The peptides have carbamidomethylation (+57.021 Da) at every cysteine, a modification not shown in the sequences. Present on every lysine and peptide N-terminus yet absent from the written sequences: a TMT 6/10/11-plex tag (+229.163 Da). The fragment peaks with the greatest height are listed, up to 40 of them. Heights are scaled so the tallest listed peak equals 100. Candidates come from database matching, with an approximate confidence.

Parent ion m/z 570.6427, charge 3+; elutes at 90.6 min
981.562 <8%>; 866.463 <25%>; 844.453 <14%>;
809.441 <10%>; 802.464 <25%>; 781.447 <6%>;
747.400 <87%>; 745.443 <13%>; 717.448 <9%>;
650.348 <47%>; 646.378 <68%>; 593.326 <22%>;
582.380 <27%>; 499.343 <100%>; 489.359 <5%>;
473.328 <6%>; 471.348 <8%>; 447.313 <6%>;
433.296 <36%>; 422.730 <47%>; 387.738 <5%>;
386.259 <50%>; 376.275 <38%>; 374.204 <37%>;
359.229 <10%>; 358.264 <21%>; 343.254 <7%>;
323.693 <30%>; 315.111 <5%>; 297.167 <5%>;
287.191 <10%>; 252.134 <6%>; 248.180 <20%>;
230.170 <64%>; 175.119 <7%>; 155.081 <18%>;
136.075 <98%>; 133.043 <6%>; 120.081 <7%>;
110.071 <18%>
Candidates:
1) GVLM[Oxidation]YGPPGCGK (99%)
Modifications: oxidation on M4
Calculated monoisotopic mass: 1708.9046 Da
Error: +1.0 ppm
Matched intensity: 87%
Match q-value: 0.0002
Precursor neutral mass: 1708.906 Da
Stretches of unproven order: none
Annotation:
499.343 → b3
136.075 → Y immonium
747.400 → y5
646.378 → b4
230.170 → cleaved tag
386.259 → b2
650.348 → y4
422.730 → y6++
376.275 → y1
374.204 → y5++
433.296 → y2
582.380 → b4-CH4SO
866.463 → b6
802.464 → b6-CH4SO
593.326 → y3
358.264 → a2
155.081 → int GP
844.453 → y6
745.443 → b5-CH4SO
287.191 → b1
809.441 → b5
471.348 → a3
252.134 → int GPP
133.043 → C(cam) immonium
781.447 → a5
297.167 → y3++
315.111 → int PGC

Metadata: The biological material was derived from Mus musculus. Sample details: material: primary lung fibroblasts; tmt channels: control, hypoosmotic, hyperosmotic, low temperature, high temperature (duplicates) mixed in one run. The digest was prepared with trypsin. Spectra were acquired by HCD fragmentation; the instrument was Q Exactive.